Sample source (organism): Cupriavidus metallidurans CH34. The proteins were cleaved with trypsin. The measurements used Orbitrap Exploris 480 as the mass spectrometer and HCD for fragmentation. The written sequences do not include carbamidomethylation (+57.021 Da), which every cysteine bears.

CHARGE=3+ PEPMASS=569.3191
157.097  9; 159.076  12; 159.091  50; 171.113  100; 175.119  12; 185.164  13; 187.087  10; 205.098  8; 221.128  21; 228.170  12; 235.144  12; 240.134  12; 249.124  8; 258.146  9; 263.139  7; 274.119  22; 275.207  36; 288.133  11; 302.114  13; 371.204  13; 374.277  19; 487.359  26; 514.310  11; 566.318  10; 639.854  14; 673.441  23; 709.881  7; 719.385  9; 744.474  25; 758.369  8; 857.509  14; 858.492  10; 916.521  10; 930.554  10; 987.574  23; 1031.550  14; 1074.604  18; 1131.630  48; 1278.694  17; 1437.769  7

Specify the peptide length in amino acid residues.
A total of 16 residues.

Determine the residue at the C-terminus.
Lysine, written K.

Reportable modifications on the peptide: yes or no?
No.

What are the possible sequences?
VAVGTFGSGWAWLVKK (near certain, 99%)

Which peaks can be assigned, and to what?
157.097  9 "internal VG"; 159.076  12 "internal GT"; 159.091  50 "W immonium"; 171.113  100 "b2"; 175.119  12 "n/a"; 185.164  13 "n/a"; 187.087  10 "n/a"; 205.098  8 "internal FG"; 221.128  21 "internal TF-CO"; 228.170  12 "internal VK"; 235.144  12 "n/a"; 240.134  12 "internal VGT-H2O"; 249.124  8 "internal TF"; 258.146  9 "internal VGT"; 263.139  7 "n/a"; 274.119  22 "n/a"; 275.207  36 "y2"; 288.133  11 "n/a"; 302.114  13 "n/a"; 371.204  13 "internal AWL"; 374.277  19 "y3"; 487.359  26 "y4"; 514.310  11 "n/a"; 566.318  10 "y10 2+"; 639.854  14 "y11 2+"; 673.441  23 "y5"; 709.881  7 "y13-H2O 2+"; 719.385  9 "n/a"; 744.474  25 "y6"; 758.369  8 "n/a"; 857.509  14 "n/a"; 858.492  10 "n/a"; 916.521  10 "n/a"; 930.554  10 "y7"; 987.574  23 "y8"; 1031.550  14 "n/a"; 1074.604  18 "y9"; 1131.630  48 "y10"; 1278.694  17 "y11"; 1437.769  7 "n/a"

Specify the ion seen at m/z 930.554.
The identity of the m/z 930.554 peak is y7: the last 7 residues (WAWLVKK), charge 1+.

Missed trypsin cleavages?
1 missed: after K15.